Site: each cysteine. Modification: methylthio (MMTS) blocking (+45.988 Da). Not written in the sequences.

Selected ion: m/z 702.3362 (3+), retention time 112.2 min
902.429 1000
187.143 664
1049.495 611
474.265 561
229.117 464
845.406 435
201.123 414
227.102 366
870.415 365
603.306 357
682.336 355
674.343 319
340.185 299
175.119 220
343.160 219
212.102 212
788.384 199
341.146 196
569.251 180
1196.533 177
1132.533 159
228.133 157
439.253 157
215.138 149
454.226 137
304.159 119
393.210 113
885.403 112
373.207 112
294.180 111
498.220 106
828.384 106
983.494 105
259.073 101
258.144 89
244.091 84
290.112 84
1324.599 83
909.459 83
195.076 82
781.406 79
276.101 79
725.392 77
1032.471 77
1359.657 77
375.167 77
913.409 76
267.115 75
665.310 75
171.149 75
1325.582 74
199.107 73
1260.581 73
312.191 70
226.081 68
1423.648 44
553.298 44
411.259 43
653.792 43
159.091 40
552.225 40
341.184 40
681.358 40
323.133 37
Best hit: VENPEIVQM[Oxidation]FGGNAEGLER
Assignment confidence: near certain
Bonds covered: 15 of 18
Taxon: Saccharomyces cerevisiae
Interpreted peaks: y1 +R at 175.119; y2 +E at 304.159; y4 +GL at 474.265; y5 +E at 603.306; y6 +A at 674.343; y7 +N at 788.384; y8 +G at 845.406; y9 +G at 902.429; y10 +F at 1049.495; y11 +M[Oxidation] at 1196.533; y12 +Q at 1324.599; y13 +V at 1423.648; b2 +VE at 229.117; b3 +N at 343.160; b5 +PE at 569.251; b6 +I at 682.336; b7 +V at 781.406; b8 +Q at 909.459; b11 +M[Oxidation]FG at 1260.581; y8-NH3 at 828.384; y9-NH3 at 885.403; y10-NH3 at 1032.471; y11-CH4SO at 1132.533; y12-H2O++ at 653.792; y13-CH4SO at 1359.657; b5-NH3 at 552.225; b6-NH3 at 665.310; a2 at 201.123; int(PE-CO) at 199.107; int(NP) at 212.102; int(EN-H2O) at 226.081; int(PE) at 227.102; int(VQ) at 228.133; int(EN) at 244.091; int(QM[Oxidation]) at 276.101; int(ENP-H2O) at 323.133; int(PEI) at 340.185; int(ENP) at 341.146; int(VQM[Oxidation]) at 375.167; int(PEIV) at 439.253; int(NPEI) at 454.226

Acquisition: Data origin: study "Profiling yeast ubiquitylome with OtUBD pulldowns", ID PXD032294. Species: Saccharomyces cerevisiae. The sample: material: whole cell lysate, affinity pulldown eluate; medium: YPD; time: mid-exponential phase. Digest: trypsin. Tandem mass spectra were obtained on Q Exactive.